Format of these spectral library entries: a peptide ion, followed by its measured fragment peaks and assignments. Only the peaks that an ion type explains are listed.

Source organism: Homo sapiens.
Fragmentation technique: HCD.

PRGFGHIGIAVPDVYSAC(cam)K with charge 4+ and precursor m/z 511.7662
110.0716 6 imm(H)
120.0810 23 imm(F)
129.1025 19 y1-H2O
130.0863 8 y1-NH3
133.0433 10 imm(C(cam))
136.0758 63 imm(Y)
143.1184 2 internal IG-CO
147.1128 12 y1
171.1128 2 internal IG
185.0925 6 internal PD-CO
213.0871 35 internal PD
232.0755 4 internal AC(cam)
233.0927 2 internal YS-H2O
242.1489 3 internal GIA
251.1027 4 internal YS
289.1319 4 y2-H2O
307.1435 31 y2
312.1554 11 internal VPD
314.6414 6 y5++
326.6699 16 b6++
369.2144 4 b11+++
378.1801 15 y3
383.2125 12 b7++
411.7222 58 b8++
465.2123 46 y4
468.2644 52 b9++
470.2160 14 y8++
503.7832 100 b10++
553.3173 38 b11++
610.2668 2 y5-H2O
628.2753 42 y5
652.3333 17 b6
659.3578 20 b13++
727.3433 11 y6
765.4119 4 b7
822.4344 6 b8
842.3706 10 y7
935.5124 2 b9
939.4223 6 y8
1006.5549 2 b10
1077.6276 2 a11
1105.6162 5 b11
Reliability: very high